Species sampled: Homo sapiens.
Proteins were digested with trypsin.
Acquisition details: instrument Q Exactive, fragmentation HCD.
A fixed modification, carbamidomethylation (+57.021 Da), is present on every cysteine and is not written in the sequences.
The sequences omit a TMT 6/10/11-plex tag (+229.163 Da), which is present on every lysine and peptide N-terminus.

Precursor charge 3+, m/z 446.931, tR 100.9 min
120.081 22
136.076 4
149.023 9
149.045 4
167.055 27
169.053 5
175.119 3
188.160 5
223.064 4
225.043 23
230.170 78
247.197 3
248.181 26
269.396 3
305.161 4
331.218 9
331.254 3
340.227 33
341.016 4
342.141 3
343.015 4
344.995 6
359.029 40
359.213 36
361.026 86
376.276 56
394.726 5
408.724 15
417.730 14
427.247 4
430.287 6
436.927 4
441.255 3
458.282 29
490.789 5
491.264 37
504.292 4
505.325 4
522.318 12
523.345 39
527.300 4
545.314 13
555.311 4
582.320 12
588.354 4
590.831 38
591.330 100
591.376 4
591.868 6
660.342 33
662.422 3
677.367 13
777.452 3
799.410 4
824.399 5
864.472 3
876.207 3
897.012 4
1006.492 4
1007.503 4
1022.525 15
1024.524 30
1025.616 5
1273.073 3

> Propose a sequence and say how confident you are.
EVSDRFK, probability 0.98

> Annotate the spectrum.
120.081 -> immonium F, 230.170 -> whole tag, 331.218 -> a1, 340.227 -> y3^2+, 359.213 -> b1, 376.276 -> y1, 408.724 -> b5^2+, 430.287 -> a2, 441.255 -> y5^2+, 458.282 -> b2, 490.789 -> y6^2+, 523.345 -> y2, 527.300 -> b3-H2O, 545.314 -> b3, 660.342 -> b4, 662.422 -> y3-NH3, 777.452 -> y4-NH3, 799.410 -> b5-NH3, 864.472 -> y5-NH3

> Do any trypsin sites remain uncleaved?
The enzyme failed to cut after R5, giving a count of 1.